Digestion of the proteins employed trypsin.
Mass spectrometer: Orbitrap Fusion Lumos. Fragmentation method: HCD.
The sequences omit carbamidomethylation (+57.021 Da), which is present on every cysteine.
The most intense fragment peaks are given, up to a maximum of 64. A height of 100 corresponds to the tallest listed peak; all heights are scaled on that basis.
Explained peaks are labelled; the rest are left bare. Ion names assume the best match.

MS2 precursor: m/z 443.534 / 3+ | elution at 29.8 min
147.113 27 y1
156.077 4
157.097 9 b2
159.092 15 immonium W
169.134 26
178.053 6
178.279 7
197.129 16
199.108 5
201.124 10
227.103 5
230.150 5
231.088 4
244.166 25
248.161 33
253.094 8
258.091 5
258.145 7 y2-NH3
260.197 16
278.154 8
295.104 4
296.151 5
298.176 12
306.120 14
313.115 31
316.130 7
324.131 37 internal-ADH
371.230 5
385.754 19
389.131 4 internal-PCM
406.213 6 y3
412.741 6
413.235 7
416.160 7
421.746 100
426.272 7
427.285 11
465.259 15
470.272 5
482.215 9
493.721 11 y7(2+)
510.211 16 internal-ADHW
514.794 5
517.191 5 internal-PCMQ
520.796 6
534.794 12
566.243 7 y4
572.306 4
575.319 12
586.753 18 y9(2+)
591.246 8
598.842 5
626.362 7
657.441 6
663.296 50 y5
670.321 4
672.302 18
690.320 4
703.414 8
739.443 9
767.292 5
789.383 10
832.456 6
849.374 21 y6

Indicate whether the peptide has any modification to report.
No, nothing to report.

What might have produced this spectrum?
GVADHWPCMQK - firm

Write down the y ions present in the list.
y1, y3, y4, y5, y6, y7 and y9.

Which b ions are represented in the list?
b2.